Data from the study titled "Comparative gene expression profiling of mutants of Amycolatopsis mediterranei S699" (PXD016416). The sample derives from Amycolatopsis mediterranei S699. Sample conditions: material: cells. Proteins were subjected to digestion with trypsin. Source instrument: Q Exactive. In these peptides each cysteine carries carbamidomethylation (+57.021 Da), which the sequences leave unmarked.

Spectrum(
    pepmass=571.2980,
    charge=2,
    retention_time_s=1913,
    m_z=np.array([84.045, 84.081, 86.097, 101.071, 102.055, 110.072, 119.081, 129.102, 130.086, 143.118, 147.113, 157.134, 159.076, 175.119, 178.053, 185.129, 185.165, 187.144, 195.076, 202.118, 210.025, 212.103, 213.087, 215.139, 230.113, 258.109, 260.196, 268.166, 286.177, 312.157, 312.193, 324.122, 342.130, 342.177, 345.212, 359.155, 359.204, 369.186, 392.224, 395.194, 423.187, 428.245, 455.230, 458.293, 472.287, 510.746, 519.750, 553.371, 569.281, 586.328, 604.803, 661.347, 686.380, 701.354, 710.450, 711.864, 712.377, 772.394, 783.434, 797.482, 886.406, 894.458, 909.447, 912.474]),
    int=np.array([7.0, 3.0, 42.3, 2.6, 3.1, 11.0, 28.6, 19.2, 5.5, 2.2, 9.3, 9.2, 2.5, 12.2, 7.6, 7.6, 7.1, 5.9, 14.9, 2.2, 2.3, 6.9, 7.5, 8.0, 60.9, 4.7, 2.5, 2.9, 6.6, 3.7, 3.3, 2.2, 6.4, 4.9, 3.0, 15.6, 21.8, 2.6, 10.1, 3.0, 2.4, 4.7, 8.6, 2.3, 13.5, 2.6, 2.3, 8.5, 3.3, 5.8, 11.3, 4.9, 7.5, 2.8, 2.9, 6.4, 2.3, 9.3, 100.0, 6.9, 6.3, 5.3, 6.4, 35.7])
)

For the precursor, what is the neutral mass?
1140.581 Da, i.e. (m/z − 1.00728) × 2.

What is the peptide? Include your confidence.
TQEPDVLPSR (0.99)

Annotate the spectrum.
mz,ion
783.434,y7
230.113,b2
86.097,L/I immonium
912.474,y8
359.204,y3
359.155,b3
472.287,y4
175.119,y1
392.224,y7 2+
686.380,y6
213.087,b2-NH3
84.045,E-H2O immonium
212.103,b2-H2O
342.130,b3-NH3
894.458,y8-H2O
342.177,y3-NH3
258.109,internal-QE
312.157,internal-PDV
102.055,E immonium
101.071,Q immonium
202.118,a2

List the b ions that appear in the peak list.
b2 and b3.

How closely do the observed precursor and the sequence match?
The calculated m/z comes out at 571.2960, for an error of +3.5 ppm.